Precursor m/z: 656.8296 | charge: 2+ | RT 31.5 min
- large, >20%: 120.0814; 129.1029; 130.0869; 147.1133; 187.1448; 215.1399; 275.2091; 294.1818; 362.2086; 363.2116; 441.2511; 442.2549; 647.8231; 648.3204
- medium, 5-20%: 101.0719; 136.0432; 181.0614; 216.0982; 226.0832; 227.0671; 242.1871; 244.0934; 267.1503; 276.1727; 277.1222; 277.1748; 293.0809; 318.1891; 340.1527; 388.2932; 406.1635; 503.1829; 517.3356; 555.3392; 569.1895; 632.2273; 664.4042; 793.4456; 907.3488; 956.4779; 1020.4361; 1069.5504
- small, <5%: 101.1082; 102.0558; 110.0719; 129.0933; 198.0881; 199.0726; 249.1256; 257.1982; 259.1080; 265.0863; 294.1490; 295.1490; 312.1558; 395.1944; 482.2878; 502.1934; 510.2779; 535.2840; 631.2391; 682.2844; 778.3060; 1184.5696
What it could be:
1. QDLM[Dioxidation]EFEIKK: 90%
PTMs: dioxidation on M4 | Molecular formula: C57H93N13O20S | Calculated mass: 1311.6381 Da | Explained intensity: 56%
Peak assignments:
  101.0719 a1
  101.1082 Imm-K
  102.0558 Imm-E
  120.0814 Imm-F
  129.1029 y1-H2O
  130.0869 y1-NH3
  147.1133 y1
  216.0982 a2
  226.0832 b2-H2O
  227.0671 b2-NH3
  242.1871 int. IK
  244.0934 b2
  249.1256 int. LM[Dioxidation]-CO
  257.1982 y2-H2O
  265.0863 int. M[Dioxidation]E-CO
  275.2091 y2
  277.1222 int. LM[Dioxidation]
  293.0809 int. M[Dioxidation]E
  340.1527 b3-NH3
  388.2932 y3
  406.1635 int. LM[Dioxidation]E
  502.1934 b4-H2O
  503.1829 b4-NH3
  517.3356 y4
  535.2840 y8++
  569.1895 int. M[Dioxidation]EFE
  631.2391 b5-H2O
  632.2273 b5-NH3
  647.8231 precursor-H2O++
  648.3204 precursor-NH3++
  664.4042 y5
  778.3060 b6-H2O
  793.4456 y6
  907.3488 b7-H2O
  956.4779 y7
  1020.4361 b8-H2O

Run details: Biological source: Dictyostelium discoideum. The proteins had been digested by trypsin. Spectra were acquired by HCD fragmentation; the instrument was Q Exactive.